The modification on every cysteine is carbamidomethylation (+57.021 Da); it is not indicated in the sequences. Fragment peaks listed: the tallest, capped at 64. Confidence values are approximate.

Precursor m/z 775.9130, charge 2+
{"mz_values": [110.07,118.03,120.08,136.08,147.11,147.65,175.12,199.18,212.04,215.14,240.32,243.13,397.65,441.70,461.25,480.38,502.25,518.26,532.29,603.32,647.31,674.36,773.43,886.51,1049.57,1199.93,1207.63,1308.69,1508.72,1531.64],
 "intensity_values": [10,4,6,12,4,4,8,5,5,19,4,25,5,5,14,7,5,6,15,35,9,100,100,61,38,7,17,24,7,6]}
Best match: IETGTYLVAAAATGGR
Match probability: 0.99
Next best: none found
Modified residues: none | Calculated monoisotopic mass: 1549.8100 Da | Share of listed intensity explained: 82% | Bond coverage: 9 of 15
Interpreted peaks:
ion	m/z
immonium Y	136.08
y1	175.12
a2	215.14
b2	243.13
y5	461.25
b5	502.25
y6	532.29
y7	603.32
b6-H2O	647.31
y8	674.36
y9	773.43
y10	886.51
y11	1049.57
y14	1308.69

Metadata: The sample was obtained from Pseudomonas aeruginosa BWHPSA046. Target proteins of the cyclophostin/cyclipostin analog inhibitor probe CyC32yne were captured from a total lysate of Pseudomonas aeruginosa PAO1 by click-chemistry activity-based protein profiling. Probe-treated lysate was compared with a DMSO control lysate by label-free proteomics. The sample: strain: PAO1; material: total cell lysate; extract: streptavidin enrichment of desthiobiotin-clicked proteins. Proteolysis: trypsin. MS used: Q Exactive Plus. Where isotope peaks gave a fragment's charge, it was converted to its singly charged m/z.